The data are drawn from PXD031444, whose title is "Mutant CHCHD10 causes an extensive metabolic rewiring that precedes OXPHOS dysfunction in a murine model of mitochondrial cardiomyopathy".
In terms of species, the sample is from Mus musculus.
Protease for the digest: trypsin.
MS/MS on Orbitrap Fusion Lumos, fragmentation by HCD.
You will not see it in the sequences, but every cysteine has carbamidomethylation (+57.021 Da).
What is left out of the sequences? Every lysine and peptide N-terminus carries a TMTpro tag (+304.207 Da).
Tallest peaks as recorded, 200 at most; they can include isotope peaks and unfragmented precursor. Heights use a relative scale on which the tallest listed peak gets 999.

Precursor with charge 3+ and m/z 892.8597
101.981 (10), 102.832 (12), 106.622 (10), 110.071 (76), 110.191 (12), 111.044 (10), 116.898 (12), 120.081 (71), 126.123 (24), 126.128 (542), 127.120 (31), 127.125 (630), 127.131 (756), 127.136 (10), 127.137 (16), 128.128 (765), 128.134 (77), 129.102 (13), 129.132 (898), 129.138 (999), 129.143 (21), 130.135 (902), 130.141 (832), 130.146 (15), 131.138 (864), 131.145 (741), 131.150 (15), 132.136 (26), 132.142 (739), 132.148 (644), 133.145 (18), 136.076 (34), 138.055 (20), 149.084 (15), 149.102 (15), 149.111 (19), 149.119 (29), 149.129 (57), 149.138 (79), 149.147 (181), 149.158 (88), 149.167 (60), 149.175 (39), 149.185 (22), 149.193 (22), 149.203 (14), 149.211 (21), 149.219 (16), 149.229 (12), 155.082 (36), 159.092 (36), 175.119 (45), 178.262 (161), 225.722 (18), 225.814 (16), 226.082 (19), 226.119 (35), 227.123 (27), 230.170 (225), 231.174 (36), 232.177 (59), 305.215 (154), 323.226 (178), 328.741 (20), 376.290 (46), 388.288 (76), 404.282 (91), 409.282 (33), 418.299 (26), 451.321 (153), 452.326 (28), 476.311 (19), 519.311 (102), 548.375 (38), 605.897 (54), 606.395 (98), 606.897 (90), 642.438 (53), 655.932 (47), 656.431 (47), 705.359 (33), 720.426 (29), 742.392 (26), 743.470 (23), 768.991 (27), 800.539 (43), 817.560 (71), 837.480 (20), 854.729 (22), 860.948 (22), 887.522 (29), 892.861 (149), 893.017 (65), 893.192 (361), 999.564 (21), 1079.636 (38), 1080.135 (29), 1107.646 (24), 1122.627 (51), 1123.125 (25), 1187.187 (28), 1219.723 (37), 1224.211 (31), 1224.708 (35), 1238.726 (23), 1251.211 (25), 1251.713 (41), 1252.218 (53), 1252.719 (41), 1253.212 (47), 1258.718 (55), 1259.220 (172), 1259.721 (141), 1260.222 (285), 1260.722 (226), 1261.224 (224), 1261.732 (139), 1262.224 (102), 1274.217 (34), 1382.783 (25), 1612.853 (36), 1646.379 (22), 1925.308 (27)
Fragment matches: 126.12 is tag reporter; 126.13 is tag reporter; 127.12 is tag reporter; 127.13 is tag reporter; 127.13 is tag reporter; 127.14 is tag reporter; 127.14 is tag reporter; 128.13 is tag reporter; 128.13 is tag reporter; 129.13 is tag reporter; 129.14 is tag reporter; 129.14 is tag reporter; 130.14 is tag reporter; 130.14 is tag reporter; 130.15 is tag reporter; 131.14 is tag reporter; 131.15 is tag reporter; 131.15 is tag reporter; 132.14 is tag reporter; 132.14 is tag reporter; 132.15 is tag reporter; 133.15 is tag reporter; 136.08 is imm(Y); 305.22 is tag ion; 376.29 is a1; 404.28 is b1; 409.28 is y4++; 451.32 is y1; 452.33 is y1 13C; 476.31 is b3++; 519.31 is b2; 720.43 is b7-H2O++; 800.54 is y4-NH3; 817.56 is y4; 892.86 is precursor+++; 893.19 is precursor+++ 13C; 1079.64 is y12++; 1080.14 is y12++ 13C; 1219.72 is y7; 1382.78 is y8
Suggested sequence: VDKITEYLCEPLRK
Chance of being right: 99%
Molecular formula: C102[13C]21H205N23[15N]6O33S | Monoisotopic mass: 2675.5502 Da | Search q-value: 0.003 | Neutral mass: 2675.557 Da | Order taken from the database: I4-E6, L8-E10, P11-R13